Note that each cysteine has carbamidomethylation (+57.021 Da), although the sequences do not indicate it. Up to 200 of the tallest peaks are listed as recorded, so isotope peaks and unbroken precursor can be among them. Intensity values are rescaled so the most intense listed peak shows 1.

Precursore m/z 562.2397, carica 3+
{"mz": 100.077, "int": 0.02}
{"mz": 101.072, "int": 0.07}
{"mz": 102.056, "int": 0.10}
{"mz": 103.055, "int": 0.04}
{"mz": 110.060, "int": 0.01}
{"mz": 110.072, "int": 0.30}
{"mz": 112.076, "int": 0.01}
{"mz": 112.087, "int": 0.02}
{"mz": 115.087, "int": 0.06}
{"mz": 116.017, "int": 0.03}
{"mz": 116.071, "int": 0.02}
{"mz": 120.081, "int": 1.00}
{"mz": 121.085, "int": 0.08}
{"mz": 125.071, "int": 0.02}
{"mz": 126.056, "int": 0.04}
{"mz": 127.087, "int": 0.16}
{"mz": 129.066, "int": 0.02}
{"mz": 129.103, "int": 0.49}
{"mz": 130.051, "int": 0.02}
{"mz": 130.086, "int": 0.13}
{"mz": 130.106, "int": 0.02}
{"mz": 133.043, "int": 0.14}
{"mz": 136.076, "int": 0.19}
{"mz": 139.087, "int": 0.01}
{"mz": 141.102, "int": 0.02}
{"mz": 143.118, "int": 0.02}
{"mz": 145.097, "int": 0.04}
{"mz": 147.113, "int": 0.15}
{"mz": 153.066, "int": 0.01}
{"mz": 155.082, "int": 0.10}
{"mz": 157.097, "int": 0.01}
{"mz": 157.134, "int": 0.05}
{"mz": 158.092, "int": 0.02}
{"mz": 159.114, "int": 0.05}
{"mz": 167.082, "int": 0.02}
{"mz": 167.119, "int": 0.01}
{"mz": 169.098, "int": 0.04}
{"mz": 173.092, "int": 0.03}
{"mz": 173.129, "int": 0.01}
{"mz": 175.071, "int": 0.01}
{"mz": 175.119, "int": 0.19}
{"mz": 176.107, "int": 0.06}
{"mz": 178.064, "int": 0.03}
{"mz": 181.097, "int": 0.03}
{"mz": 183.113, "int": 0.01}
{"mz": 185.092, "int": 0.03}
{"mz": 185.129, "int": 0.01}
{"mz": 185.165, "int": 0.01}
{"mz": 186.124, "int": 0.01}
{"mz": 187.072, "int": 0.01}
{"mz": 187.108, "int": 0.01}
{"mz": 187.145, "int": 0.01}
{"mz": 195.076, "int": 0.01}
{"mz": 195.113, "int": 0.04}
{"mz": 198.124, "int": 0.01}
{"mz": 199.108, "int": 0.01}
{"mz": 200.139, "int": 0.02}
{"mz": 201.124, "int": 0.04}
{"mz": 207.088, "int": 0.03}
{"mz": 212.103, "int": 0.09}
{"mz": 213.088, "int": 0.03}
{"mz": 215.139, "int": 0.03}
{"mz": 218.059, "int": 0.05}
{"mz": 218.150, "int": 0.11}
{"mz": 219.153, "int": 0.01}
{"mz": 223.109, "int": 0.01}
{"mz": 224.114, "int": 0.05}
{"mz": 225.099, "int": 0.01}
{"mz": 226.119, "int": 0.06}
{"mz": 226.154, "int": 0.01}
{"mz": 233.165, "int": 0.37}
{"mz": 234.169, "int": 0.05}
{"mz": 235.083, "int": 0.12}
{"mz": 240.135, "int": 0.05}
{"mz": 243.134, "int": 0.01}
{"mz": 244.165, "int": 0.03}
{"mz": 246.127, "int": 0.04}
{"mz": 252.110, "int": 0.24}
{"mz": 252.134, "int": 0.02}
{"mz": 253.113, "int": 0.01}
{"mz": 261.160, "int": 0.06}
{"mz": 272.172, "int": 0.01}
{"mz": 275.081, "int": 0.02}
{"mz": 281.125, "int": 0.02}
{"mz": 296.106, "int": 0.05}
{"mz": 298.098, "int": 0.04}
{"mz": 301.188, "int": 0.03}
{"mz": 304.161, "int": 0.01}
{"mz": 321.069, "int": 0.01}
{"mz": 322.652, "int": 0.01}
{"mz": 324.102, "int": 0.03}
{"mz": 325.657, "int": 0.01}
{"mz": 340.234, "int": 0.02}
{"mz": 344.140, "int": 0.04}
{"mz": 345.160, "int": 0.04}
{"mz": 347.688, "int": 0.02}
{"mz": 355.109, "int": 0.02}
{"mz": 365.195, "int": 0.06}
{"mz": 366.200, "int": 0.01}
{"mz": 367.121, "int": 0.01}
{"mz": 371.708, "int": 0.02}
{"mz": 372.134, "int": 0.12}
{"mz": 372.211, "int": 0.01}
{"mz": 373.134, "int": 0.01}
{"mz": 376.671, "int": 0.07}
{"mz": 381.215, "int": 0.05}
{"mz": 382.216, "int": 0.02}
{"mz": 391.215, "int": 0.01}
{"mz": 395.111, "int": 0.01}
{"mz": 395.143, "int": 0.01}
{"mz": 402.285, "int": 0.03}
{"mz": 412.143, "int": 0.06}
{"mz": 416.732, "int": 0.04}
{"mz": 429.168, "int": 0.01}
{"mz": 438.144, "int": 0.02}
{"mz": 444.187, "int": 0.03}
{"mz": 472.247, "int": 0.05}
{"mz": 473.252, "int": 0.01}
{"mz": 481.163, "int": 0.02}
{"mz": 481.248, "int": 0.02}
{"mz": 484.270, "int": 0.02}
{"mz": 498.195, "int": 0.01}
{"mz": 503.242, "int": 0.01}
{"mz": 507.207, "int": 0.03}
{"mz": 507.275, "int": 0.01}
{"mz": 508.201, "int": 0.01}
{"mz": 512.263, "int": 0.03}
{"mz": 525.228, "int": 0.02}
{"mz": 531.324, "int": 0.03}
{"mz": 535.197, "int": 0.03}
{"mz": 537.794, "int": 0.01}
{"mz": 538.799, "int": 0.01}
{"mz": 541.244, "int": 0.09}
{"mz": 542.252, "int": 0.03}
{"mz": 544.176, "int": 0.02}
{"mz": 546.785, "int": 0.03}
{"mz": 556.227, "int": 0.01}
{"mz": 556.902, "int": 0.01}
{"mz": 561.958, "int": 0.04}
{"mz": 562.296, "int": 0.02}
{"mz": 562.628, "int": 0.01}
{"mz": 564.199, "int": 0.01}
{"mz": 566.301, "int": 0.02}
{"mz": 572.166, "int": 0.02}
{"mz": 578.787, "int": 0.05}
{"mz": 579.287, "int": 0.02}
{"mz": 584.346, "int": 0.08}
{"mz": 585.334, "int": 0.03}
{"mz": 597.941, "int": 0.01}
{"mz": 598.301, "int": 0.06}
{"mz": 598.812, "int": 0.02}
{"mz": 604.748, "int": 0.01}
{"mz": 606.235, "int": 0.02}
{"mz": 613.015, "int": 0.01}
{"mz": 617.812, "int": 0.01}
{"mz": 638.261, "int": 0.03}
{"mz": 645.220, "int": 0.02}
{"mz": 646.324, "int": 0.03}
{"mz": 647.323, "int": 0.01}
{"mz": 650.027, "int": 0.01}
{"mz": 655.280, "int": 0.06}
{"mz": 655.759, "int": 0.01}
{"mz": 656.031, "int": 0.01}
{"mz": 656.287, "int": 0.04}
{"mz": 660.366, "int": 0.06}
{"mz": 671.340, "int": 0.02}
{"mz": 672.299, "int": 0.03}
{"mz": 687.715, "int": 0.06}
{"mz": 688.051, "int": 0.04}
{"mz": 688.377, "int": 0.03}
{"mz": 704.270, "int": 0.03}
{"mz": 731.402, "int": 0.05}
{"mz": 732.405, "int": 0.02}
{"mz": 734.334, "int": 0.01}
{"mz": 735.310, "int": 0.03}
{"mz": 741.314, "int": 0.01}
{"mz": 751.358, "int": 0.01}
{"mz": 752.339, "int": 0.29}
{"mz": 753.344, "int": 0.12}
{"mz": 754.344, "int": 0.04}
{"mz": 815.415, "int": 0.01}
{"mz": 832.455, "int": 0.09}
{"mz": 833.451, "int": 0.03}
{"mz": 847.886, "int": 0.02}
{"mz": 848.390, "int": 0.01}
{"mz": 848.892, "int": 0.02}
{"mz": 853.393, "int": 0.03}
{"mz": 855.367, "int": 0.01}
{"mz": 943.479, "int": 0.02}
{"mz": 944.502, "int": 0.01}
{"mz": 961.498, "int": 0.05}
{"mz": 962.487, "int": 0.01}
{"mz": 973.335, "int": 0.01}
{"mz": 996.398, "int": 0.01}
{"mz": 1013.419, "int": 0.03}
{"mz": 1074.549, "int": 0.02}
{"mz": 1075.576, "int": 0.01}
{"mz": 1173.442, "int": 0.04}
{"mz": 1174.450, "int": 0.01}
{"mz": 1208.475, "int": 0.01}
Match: FINHCCTPNCYAK
Match probability: 99%
Alternative assignments: nothing close
Modifications: only the fixed ones
Monoisotopic mass: 1683.6956 Da
Mass error: +1.0 ppm
Cleavages seen: 11 of 12
Source protein: Histone-lysine N-methyltransferase SETD1A (SETD1A, O15047)
Protein positions: 1644-1656
Order taken from the database: F1-I2
Ions assigned:
110.07	H immonium
120.08	F immonium
121.09	F immonium isotope
129.10	y1-H2O
130.09	y1-NH3
130.11	y1-H2O isotope
133.04	C(cam) immonium
136.08	Y immonium
147.11	y1
181.10	TP-H2O internal
199.11	TP internal
200.14	y2-H2O
201.12	y2-NH3
212.10	PN internal
218.15	y2
219.15	y2 isotope
224.11	NH-CO internal
233.17	a2
234.17	a2 isotope
252.11	NH internal
253.11	NH internal isotope
261.16	b2
275.08	NC internal
296.11	CY-CO internal
298.10	HC internal
321.07	CC internal
324.10	CY internal
365.20	INH internal
366.20	INH internal isotope
372.13	PNC internal
373.13	PNC internal isotope
376.67	y6²⁺
381.22	y3
382.22	y3 isotope
412.14	NHC internal
438.14	NCY internal
484.27	a4
507.21	y8²⁺
512.26	b4
525.23	INHC internal
535.20	PNCY internal
541.24	y4
542.25	y4 isotope
556.23	precursor-H2O³⁺
572.17	NHCC internal
606.24	PNCYA internal
638.26	y5-NH3
655.28	y5
655.76	y10²⁺
656.29	y5 isotope
672.30	b5
704.27	y11-NH3²⁺
735.31	y6-NH3
752.34	y6
753.34	y6 isotope
754.34	y6 2nd isotope
853.39	y7
996.40	y8-NH3
1013.42	y8
1173.44	y9
1174.45	y9 isotope

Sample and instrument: Biological source: Homo sapiens. Enzymatic digestion was performed using trypsin. Dissociation method: HCD.